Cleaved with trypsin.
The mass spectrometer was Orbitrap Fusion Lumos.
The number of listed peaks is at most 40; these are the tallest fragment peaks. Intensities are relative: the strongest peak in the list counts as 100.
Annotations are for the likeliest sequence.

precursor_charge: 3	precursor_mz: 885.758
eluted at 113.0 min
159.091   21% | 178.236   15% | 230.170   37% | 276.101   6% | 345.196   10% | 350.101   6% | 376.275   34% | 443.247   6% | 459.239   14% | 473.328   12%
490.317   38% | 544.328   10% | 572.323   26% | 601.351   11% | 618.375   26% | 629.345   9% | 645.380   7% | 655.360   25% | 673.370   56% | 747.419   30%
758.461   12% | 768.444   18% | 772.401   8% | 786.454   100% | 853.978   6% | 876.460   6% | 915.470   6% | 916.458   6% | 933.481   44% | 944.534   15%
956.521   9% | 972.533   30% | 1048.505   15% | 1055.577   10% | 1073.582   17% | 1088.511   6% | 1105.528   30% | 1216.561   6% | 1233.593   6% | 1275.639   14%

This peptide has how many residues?
It has 19 residues.

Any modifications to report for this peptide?
Yes (a TMT 6/10/11-plex tag on the N-terminus, oxidation on M10 and a TMT 6/10/11-plex tag on K19).

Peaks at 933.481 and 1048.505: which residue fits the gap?
Taking the difference yields 115.024, in agreement with aspartate (D), residue mass 115.027.

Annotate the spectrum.
786.45 b(5)
673.37 b(4)
933.48 y(6)
490.32 y(2)
230.17 tag ion
376.28 y(1)
747.42 y(4)
972.53 b(6)
1105.53 y(8)
618.38 y(3)
572.32 b(3)
655.36 b(4)-18
159.09 immonium W
768.44 b(5)-18
1073.58 b(7)
944.53 a(6)
1048.51 y(7)
459.24 b(2)
1275.64 b(9)
758.46 a(5)
601.35 y(3)-17
544.33 a(3)
345.20 b(1)
1055.58 b(7)-18
645.38 a(4)
876.46 y(5)
1233.59 y(9)
350.10 int SDM(+15.99)
916.46 y(6)-17
276.10 int M(+15.99)Q
915.47 y(6)-18
1216.56 y(9)-17
1088.51 y(8)-17

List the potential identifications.
(+229.16)-DNLTLWTSDM(+15.99)QGDGEEQNK(+229.16)
Chance of being right: 0.99

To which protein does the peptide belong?
14-3-3 domain-containing protein (YWHAE, A0ABI8AMS9), residues 226 to 244.

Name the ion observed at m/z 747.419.
The annotation at m/z 747.419 is y(4), which stands for the last 4 residues (EQNK), charge 1+.